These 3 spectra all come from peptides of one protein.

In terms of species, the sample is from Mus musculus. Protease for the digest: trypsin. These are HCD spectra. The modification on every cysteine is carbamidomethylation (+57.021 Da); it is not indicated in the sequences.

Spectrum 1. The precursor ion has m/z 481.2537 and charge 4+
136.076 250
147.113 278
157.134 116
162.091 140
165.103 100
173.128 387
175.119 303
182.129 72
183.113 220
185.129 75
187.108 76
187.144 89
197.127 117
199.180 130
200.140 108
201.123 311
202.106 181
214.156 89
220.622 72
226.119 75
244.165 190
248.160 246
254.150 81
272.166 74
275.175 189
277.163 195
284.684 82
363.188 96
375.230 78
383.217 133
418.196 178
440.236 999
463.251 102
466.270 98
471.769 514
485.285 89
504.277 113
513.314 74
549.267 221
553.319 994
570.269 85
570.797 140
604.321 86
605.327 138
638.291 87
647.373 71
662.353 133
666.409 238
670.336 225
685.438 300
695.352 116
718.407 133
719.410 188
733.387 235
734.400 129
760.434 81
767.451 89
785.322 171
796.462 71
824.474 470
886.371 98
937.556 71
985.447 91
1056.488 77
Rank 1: VTM(+15.99)GGDHSLAIGTIIGHAR - 95%
Fragment annotation: 175.119 [y1 +R] | 383.217 [y3 +HA] | 440.236 [y4 +G] | 220.622 [y4(2+)] | 553.319 [y5 +I] | 277.163 [y5(2+)] | 666.409 [y6 +I] | 767.451 [y7 +T] | 824.474 [y8 +G] | 937.556 [y9 +I] | 201.123 [b2 +VT] | 985.447 [b10] | 183.113 [b2-H2O] | 173.128 [a2] | 157.134 [internal LA-CO] | 185.129 [internal LA]

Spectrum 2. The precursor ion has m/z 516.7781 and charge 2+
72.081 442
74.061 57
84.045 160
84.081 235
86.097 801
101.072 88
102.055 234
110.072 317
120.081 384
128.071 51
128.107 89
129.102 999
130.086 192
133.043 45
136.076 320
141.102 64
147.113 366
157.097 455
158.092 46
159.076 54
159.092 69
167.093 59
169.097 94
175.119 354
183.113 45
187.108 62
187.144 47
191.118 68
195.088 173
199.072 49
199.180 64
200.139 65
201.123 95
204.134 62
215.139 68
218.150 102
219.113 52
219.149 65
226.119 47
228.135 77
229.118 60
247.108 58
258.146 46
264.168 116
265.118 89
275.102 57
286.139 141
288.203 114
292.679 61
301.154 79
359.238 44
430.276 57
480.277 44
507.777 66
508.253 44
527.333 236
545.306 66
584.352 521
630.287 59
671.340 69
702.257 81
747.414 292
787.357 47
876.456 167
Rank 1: GVEYGPAAIR - 99%
Fragment annotation: 175.119 [y1 +R] | 288.203 [y2 +I] | 359.238 [y3 +A] | 430.276 [y4 +A] | 527.333 [y5 +P] | 264.168 [y5(2+)] | 584.352 [y6 +G] | 292.679 [y6(2+)] | 747.414 [y7 +Y] | 876.456 [y8 +E] | 157.097 [b2 +GV] | 286.139 [b3 +E] | 158.092 [y1-NH3] | 129.102 [a2] | 258.146 [a3] | 141.102 [internal PA-CO] | 169.097 [internal PA] | 201.123 [internal VE-CO] | 226.119 [internal GPA] | 229.118 [internal VE] | 72.081 [imm(V)] | 84.045 [imm(E-H2O)] | 86.097 [imm(L/I)] | 102.055 [imm(E)] | 136.076 [imm(Y)]

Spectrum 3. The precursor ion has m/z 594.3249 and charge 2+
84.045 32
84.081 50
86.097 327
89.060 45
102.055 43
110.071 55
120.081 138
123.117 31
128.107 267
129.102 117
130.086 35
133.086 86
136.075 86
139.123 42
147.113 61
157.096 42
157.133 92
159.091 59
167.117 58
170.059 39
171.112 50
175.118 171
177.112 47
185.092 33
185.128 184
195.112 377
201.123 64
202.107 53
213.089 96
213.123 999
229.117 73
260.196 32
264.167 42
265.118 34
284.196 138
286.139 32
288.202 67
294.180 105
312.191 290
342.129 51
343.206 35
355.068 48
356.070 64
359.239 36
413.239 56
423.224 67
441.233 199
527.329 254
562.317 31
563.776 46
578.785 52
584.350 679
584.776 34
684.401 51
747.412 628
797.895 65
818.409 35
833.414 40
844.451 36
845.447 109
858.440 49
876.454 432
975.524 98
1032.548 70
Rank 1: (+42.01)-LGVEYGPAAIR - 85%
Fragment annotation: 175.118 [y1 +R] | 288.202 [y2 +I] | 359.239 [y3 +A] | 527.329 [y5 +PA] | 264.167 [y5(2+)] | 584.350 [y6 +G] | 747.412 [y7 +Y] | 876.454 [y8 +E] | 975.524 [y9 +V] | 1032.548 [y10 +G] | 213.123 [b2 +(+42.01)-LG] | 312.191 [b3 +V] | 441.233 [b4 +E] | 858.440 [y8-H2O] | 195.112 [b2-H2O] | 294.180 [b3-H2O] | 423.224 [b4-H2O] | 128.107 [a1] | 185.128 [a2] | 284.196 [a3] | 413.239 [a4] | 129.102 [internal GV-CO] | 157.096 [internal GV] | 201.123 [internal VE-CO] | 229.117 [internal VE] | 286.139 [internal GVE] | 84.045 [imm(E-H2O)] | 86.097 [imm(L/I)] | 102.055 [imm(E)] | 136.075 [imm(Y)]

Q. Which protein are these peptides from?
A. Arginase-2, mitochondrial (Arg2, O08691).

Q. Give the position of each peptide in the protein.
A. LGVEYGPAAIR (40-50), GVEYGPAAIR (41-50), VTMGGDHSLAIGTIIGHAR (114-132).

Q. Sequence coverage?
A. Sequence coverage is 8% (30 of 354 residues).